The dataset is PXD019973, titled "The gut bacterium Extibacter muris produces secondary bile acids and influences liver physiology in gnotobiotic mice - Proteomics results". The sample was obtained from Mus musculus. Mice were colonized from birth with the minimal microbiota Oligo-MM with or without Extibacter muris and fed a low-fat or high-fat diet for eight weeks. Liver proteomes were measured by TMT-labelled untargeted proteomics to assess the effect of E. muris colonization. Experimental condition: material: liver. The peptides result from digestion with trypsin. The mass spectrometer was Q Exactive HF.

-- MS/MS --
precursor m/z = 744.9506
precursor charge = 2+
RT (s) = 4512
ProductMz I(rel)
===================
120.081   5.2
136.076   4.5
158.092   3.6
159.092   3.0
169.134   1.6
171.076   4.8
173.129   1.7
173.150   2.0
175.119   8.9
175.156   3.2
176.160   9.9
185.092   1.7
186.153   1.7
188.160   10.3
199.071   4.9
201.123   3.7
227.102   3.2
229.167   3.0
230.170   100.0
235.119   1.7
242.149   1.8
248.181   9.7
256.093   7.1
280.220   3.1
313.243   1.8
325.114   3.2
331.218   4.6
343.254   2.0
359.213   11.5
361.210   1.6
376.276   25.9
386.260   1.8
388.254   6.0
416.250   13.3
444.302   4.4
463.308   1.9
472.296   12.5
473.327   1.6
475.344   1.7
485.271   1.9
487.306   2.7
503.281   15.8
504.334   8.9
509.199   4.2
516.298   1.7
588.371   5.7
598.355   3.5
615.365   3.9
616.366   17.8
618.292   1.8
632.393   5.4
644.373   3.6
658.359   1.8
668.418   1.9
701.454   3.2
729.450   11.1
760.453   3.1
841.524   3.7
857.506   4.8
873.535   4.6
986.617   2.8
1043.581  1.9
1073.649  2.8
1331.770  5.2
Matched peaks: imm(W) at 159.092 | tag ion at 230.170 | y1 at 376.276 | a1 at 388.254 | b1 at 416.250 | b2-H2O at 485.271 | y2-NH3 at 487.306 | b2 at 503.281 | y2 at 504.334 | a3 at 588.371 | b3-H2O at 598.355 | y3-NH3 at 615.365 | b3 at 616.366 | y3 at 632.393 | a4 at 701.454 | b4 at 729.450 | y4 at 760.453 | b5 at 857.506 | y5 at 873.535 | y6 at 986.617 | y7 at 1073.649
Best hit: (+229.16)-WSLLQQQK(+229.16)
Estimated confidence: near certain, 99%
PTMs: a TMT 6/10/11-plex tag on the N-terminus and a TMT 6/10/11-plex tag on K8
Elemental formula: C63[13C]8H115N15[15N]2O17
Precursor error: +0.0 ppm
Cleavages seen: 7 of 7
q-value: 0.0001
Taxon: Mus musculus
Order not fixed by the main ion series: none